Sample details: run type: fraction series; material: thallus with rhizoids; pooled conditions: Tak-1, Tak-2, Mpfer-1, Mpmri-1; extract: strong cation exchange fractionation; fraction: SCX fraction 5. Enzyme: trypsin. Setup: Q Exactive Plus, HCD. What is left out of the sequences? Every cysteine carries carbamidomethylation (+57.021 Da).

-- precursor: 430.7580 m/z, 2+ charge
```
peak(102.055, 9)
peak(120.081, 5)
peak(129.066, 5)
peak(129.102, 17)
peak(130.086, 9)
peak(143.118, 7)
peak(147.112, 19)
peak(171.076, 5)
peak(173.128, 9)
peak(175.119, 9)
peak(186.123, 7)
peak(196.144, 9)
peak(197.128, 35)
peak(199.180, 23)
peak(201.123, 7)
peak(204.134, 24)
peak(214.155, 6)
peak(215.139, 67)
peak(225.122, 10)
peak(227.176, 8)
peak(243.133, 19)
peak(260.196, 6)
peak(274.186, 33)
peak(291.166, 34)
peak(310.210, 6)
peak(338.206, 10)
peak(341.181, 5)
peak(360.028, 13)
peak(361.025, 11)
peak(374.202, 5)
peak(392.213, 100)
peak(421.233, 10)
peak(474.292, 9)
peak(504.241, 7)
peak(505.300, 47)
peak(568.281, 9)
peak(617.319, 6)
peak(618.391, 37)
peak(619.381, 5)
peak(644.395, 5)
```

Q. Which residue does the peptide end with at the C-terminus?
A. Lysine (K)

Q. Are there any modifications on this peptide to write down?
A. Negative.

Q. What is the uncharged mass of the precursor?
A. In daltons, 859.501, from (m/z − 1.00728) × 2.

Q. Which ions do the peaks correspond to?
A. 102.055 (a1), 129.102 (y1-H2O), 130.086 (y1-NH3), 147.112 (y1), 186.123 (y2-H2O), 199.180 (internal LL-CO), 204.134 (y2), 215.139 (a2), 225.122 (b2-H2O), 227.176 (internal LL), 243.133 (b2), 291.166 (y3), 338.206 (b3-H2O), 374.202 (y4-H2O), 392.213 (y4), 505.300 (y5)

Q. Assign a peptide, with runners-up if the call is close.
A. ELLITSGK, secure, 99%

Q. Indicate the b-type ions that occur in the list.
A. b2.

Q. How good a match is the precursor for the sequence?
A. The error is 0.0 ppm, given a calculated m/z of 430.7580.

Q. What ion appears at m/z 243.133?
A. m/z 243.133 is assigned as b2, that is, the first 2 residues (EL), charge 1+.

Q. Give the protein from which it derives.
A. Ribosomal RNA-processing protein 43 (Mp_5g15800, A0AAF6BIS4), residues 143 to 150.